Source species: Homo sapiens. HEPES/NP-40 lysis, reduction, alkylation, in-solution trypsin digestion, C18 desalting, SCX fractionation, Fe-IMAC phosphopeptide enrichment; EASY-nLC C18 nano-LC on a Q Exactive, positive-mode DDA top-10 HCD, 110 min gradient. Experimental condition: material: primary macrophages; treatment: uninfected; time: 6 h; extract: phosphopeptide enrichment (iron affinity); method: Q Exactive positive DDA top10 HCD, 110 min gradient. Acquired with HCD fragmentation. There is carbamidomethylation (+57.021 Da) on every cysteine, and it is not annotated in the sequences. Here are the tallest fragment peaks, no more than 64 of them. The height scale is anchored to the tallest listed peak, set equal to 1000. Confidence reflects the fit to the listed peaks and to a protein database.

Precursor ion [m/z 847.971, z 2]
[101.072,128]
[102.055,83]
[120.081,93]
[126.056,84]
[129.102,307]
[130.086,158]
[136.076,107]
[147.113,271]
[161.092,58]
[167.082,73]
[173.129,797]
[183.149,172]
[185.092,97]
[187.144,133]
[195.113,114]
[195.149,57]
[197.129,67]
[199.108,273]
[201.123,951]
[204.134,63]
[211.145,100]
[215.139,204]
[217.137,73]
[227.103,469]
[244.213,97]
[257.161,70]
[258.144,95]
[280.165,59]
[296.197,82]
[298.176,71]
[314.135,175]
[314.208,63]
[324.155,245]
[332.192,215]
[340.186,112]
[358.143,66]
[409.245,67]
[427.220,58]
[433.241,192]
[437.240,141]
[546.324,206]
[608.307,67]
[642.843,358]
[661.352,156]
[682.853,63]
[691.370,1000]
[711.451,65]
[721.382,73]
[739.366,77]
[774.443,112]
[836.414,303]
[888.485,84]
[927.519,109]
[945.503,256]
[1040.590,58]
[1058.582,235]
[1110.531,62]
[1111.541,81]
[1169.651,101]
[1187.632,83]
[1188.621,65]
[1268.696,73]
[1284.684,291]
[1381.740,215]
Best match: TVLPPELGNLDLTGQK
Conf.: 99%
Modified residues: none
Formula: C75H127N19O25
From protein: Ras suppressor protein 1 (RSU1, Q15404)
Species: Homo sapiens
Residues whose order the peaks leave open: T1-V2, G14-Q15
Identified fragments: {"y13++": 691.370, "b2": 201.123, "a2": 173.129, "internal PE": 227.103, "y12++": 642.843, "y1-H2O": 129.102, "y12": 1284.684, "internal PE-CO": 199.108, "y1": 147.113, "y9": 945.503, "internal PPE": 324.155, "y10": 1058.582, "y13": 1381.740, "y3": 332.192, "y5": 546.324, "internal LT": 215.139, "y4": 433.241, "internal LP-CO": 183.149, "y1-NH3": 130.086, "y6": 661.352, "internal LPPE": 437.240, "internal LT-CO": 187.144, "immonium Q": 101.072, "internal PP": 195.113, "y7": 774.443, "internal PEL": 340.186, "internal LP": 211.145, "y2-NH3": 258.144, "y8": 888.485, "immonium E": 102.055, "y11": 1187.632, "b3-H2O": 296.197, "y2-H2O": 257.161, "internal PPELGN": 608.307, "internal LT-H2O": 197.129, "b3": 314.208, "y13-NH3++": 682.853}